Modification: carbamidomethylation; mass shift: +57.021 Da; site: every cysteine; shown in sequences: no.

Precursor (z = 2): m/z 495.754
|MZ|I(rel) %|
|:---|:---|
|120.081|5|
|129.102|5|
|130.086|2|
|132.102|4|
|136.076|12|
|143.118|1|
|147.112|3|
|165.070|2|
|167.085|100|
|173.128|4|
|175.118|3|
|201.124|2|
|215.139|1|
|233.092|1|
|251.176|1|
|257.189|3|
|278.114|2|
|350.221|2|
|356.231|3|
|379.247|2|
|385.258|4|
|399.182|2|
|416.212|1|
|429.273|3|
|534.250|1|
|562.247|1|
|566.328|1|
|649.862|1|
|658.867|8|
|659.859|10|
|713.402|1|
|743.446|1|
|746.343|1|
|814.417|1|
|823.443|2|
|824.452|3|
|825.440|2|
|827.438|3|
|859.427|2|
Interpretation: YNFHPSLL [99%]
Mods: none
Elemental formula: C48H67N11O12
Calculated monoisotopic mass: 989.4971 Da
Bond coverage: 5 of 7
Taxon: Homo sapiens
Observed mass: 989.493 Da
Labelled peaks:
136.076 → Y immonium
120.081 → F immonium
132.102 → y(1)
827.438 → y(7)
429.273 → y(4)
278.114 → b(2)
562.247 → b(4)
713.402 → y(6)
534.250 → a(4)
566.328 → y(5)

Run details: Sample organism: Homo sapiens. Photo-affinity labeling with fully functionalized diazirine tags was used to compare the proteins captured by different tags and probes in human cells. Labeled proteins were enriched on streptavidin and quantified by TMT 10-plex proteomics. Proteolysis was carried out with trypsin. The instrument was Orbitrap Fusion Lumos, and the fragmentation method was HCD.